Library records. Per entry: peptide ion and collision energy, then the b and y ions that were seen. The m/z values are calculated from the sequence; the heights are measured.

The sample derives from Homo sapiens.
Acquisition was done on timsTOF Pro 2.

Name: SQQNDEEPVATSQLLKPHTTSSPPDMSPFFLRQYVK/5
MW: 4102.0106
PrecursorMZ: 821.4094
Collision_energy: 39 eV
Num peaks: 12
344.156 71 b3+
458.199 69 b4+
642.859 65 y10++
702.269 46 b6+
708.379 52 y11++
765.892 54 y12++
814.419 53 y13++
862.945 80 y14++
906.461 100 y15++
1001.995 72 b18++
1052.519 65 b19++
1168.081 87 y20++

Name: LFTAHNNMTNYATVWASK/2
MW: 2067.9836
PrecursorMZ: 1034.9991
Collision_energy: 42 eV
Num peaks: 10
234.145 62 y2+
362.207 53 b3+
491.261 100 y4+
684.346 59 b6+
691.377 38 y6+
762.414 25 y7+
1030.477 50 b9+
1140.568 90 y10+
1479.669 64 b13+
1578.737 18 b14+

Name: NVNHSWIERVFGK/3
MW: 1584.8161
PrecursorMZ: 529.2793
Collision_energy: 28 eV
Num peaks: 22
214.119 68 b2+
303.690 46 y5++
351.203 50 y3+
424.753 85 y7++
450.271 49 y4+
465.220 28 b4+
552.253 95 b5+
561.309 78 y9++
568.783 100 b9++
606.372 27 y5+
618.318 57 b10++
629.838 40 y10++
686.860 94 y11++
691.852 63 b11++
720.363 67 b12++
735.415 5 y6+
736.394 58 y12++
738.332 44 b6+
848.499 77 y7+
851.416 26 b7+
1034.578 31 y8+
1121.610 25 y9+

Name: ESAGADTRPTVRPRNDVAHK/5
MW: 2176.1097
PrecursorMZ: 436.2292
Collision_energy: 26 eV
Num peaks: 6
284.172 58 y2+
454.277 38 y4+
468.754 100 y8++
596.339 67 y10++
695.389 65 y12++
804.914 84 b15++

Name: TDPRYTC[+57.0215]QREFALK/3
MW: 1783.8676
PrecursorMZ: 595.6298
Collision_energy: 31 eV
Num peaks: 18
217.082 24 b2+
260.197 53 y2+
331.234 32 y3+
446.256 41 y7++
478.302 42 y4+
526.271 11 y8++
589.772 40 b9++
607.345 26 y5+
654.294 31 b10++
658.327 26 y10++
727.828 30 b11++
734.347 23 b6+
763.346 100 b12++
763.446 12 y6+
784.904 56 y12++
819.888 34 b13++
891.505 24 y7+
1051.535 22 y8+

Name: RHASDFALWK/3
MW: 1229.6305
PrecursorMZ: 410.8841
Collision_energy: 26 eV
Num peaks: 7
333.192 77 y2+
452.236 60 b4+
567.263 100 b5+
664.382 37 y5+
714.332 37 b6+
779.409 29 y6+
785.369 35 b7+

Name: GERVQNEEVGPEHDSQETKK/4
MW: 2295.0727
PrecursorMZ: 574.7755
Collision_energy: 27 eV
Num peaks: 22
147.113 2 y1+
342.675 40 b6++
343.172 20 b3+
376.255 25 y3+
407.196 37 b7++
442.241 13 b4+
471.717 7 b8++
486.741 3 y8++
570.299 13 b5+
599.789 36 y10++
628.299 96 y11++
662.810 27 b12++
677.833 100 y12++
684.342 41 b6+
742.355 21 y13++
788.853 23 b14++
806.876 25 y14++
813.385 27 b7+
835.416 3 y7+
863.898 25 y15++
942.428 37 b8+
972.474 16 y8+

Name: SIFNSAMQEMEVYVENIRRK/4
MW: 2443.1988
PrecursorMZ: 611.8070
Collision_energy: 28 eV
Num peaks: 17
348.192 50 b3+
457.780 81 y7++
539.312 100 y8++
549.267 22 b5+
588.846 84 y9++
620.304 88 b6+
653.367 88 y10++
686.442 58 y5+
718.888 71 y11++
751.344 39 b7+
783.409 78 y12++
847.438 35 y13++
912.958 69 y14++
948.477 34 y15++
991.993 69 y16++
1008.445 46 b9+
1139.486 41 b10+

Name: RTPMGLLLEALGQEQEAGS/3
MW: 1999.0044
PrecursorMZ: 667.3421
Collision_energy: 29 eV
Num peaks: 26
363.151 43 y4+
385.223 52 b7++
441.765 54 b8++
486.249 45 b4+
506.286 82 b9++
541.805 100 b10++
543.271 53 b5+
598.347 25 b11++
620.252 62 y6+
626.858 50 b12++
656.355 67 b6+
690.887 41 b13++
748.311 6 y7+
755.408 21 b14++
769.439 52 b7+
805.332 29 y8+
819.438 30 b15++
882.523 37 b8+
883.959 43 b16++
918.416 31 y9+
919.477 54 b17++
947.988 33 b18++
989.453 23 y10+
1011.566 42 b9+
1082.603 29 b10+
1195.687 15 b11+

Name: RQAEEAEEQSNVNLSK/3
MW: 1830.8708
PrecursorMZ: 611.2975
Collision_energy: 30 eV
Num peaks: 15
343.167 81 b6++
381.211 85 y7++
461.272 52 y4+
485.247 38 b4+
560.340 47 y5+
614.289 57 b5+
674.383 58 y6+
685.326 54 b6+
743.332 81 b13++
761.415 100 y7+
814.369 49 b7+
889.474 85 y8+
943.412 51 b8+
1018.516 31 y9+
1158.502 44 b10+